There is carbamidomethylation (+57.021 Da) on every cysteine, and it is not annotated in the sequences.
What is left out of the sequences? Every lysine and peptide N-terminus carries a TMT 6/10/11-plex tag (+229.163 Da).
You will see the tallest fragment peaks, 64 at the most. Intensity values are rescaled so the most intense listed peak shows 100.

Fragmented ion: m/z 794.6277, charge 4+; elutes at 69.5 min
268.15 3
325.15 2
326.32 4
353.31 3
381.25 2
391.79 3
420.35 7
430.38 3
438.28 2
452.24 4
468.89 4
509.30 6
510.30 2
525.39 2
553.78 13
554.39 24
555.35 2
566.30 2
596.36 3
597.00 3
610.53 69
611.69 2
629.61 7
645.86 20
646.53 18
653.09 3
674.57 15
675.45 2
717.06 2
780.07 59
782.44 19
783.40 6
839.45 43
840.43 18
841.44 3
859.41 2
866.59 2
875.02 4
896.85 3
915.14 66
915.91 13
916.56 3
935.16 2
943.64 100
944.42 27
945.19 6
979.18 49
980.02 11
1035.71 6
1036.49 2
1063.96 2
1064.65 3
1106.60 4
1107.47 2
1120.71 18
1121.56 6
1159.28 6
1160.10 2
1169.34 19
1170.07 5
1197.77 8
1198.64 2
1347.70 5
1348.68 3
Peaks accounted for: y9 (859.41), y9^2 (430.38), y18^2 (866.59), y19^2 (915.14), y20^2 (943.64), y21^2 (979.18), y22^2 (1035.71), y23^2 (1063.96), y24^2 (1120.71), y25^2 (1169.34), y25^3 (780.07), y26^2 (1197.77), b4 (554.39), b6 (782.44), b7 (839.45), b10 (1106.60), b10^2 (553.78), b12^2 (645.86), b13 (1347.70), b13^2 (674.57), b23^2 (1159.28), y19^3 or b11^2 (610.53), b4+i (555.35), b6+i (783.40), b7+i (840.43), b10+i (1107.47), b13+i (1348.68)
Potential peptides:
* GPP[Oxidation]GPMGPP[Oxidation]GLAGPP[Oxidation]GESGREGSP[Oxidation]GAEGSP[Oxidation]GR, 35%
* none of these, 65%
Observed mass: 3174.482 Da

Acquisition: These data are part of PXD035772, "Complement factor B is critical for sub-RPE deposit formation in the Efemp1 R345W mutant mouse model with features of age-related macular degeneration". organism=Mus musculus. The sample was digested using trypsin. These are CID spectra acquired on Orbitrap Fusion Lumos. Low-resolution MS/MS; allow 0.5 m/z on fragment masses.